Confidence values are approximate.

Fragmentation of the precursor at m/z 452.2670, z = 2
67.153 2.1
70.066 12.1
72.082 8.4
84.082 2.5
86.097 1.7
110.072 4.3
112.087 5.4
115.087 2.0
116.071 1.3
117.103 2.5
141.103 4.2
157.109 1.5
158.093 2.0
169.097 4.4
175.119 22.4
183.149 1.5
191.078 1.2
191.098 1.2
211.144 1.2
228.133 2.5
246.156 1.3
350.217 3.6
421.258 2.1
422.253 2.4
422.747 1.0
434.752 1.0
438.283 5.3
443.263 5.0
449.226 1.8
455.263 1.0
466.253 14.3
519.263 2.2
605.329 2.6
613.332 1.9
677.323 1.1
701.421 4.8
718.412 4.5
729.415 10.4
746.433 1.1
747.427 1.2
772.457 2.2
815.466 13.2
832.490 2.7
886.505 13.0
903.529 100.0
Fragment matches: y1 (175.119), y4 (466.253), y7 (832.490), b2 (169.097), b4 (438.283), b7 (729.415), y1-H2O (157.109), y1-NH3 (158.093), y4-NH3 (449.226), y5-NH3 (605.329), y6-NH3 (718.412), y7-NH3 (815.466), b4-NH3 (421.258), a2 (141.103), a7 (701.421), precursor-H2O(2+) (443.263), precursor (903.529), imm(P) (70.066), imm(L/I) (86.097), imm(H) (110.072), imm(R-NH3) (112.087)
Leading candidate: APLRPGHR - firm, 99%
PTMs: none
Elemental formula: C39H66N16O9
Monoisotopic mass: 902.5199 Da
Explained intensity: 79%
Cleavages seen: 4 of 7
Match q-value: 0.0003
Protein match: beta-N-acetylhexosaminidase (exo I2, A0ABY3Z5X8)
Measured neutral mass: 902.519 Da

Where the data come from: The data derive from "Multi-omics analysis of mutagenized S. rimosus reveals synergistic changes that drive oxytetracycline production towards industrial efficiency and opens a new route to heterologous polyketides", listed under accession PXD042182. The sample was obtained from Streptomyces rimosus subsp. rimosus. The proteins were cleaved with trypsin. Analysis was carried out on Q Exactive HF. Fragment peaks have been charge-reduced to 1+ wherever their charge could be determined.